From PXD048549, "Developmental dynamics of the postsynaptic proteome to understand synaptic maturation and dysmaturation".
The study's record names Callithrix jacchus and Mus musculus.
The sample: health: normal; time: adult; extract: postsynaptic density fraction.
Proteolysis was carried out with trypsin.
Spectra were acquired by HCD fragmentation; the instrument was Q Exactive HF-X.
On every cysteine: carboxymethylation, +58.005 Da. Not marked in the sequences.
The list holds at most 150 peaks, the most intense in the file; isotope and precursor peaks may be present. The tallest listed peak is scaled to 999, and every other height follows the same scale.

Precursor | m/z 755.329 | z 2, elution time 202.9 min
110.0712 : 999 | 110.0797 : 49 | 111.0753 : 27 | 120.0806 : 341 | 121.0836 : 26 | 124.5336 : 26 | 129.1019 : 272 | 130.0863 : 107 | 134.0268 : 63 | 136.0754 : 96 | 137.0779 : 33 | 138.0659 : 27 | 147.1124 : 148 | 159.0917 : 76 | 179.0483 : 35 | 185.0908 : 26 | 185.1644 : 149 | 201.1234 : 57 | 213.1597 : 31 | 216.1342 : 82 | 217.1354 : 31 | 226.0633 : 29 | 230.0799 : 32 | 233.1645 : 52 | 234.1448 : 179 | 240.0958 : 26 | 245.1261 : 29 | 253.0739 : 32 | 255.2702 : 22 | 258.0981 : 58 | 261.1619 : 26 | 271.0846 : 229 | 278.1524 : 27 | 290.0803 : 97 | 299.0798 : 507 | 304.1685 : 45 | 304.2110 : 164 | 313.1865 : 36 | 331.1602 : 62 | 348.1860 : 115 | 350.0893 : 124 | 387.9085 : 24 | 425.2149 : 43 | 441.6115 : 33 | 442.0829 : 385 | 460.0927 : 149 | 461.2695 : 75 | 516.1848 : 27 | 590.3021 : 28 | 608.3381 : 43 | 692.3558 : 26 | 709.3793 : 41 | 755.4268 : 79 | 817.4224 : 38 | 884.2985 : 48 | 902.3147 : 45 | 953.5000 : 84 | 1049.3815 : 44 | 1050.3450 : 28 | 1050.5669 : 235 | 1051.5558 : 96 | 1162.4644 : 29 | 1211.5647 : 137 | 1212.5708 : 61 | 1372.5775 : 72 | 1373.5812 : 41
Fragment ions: 110.0712 H immonium, 111.0753 H immonium 13C, 120.0806 F immonium, 121.0836 F immonium 13C, 129.1019 y1-H2O, 130.0863 y1-NH3, 147.1124 y1, 216.1342 y2-H2O, 217.1354 y2-H2O 13C, 234.1448 y2, 245.1261 int(PF), 271.0846 a2, 299.0798 b2, 331.1602 y3-NH3, 348.1860 y3, 442.0829 b3-H2O, 460.0927 b3, 461.2695 y4, 516.1848 b8-H2O++, 608.3381 y5, 692.3558 y6-NH3, 709.3793 y6, 884.2985 b7-H2O, 902.3147 b7, 953.5000 y8, 1049.3815 b8, 1050.5669 y9, 1162.4644 b9, 1211.5647 y10, 1212.5708 y10 13C, 1372.5775 y11, 1373.5812 y11 13C
Peptide: HCCPPFTFLNSK
Estimated confidence: very strong, 99%
Mods: only the fixed ones
Elemental formula: C67H96N16O20S2
Calculated monoisotopic mass: 1508.6428 Da
Bonds covered: 10 of 11
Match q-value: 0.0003
Precursor neutral mass: 1508.643 Da
Termini: one end was not made by the enzyme
Residues whose order the peaks leave open: P5-F6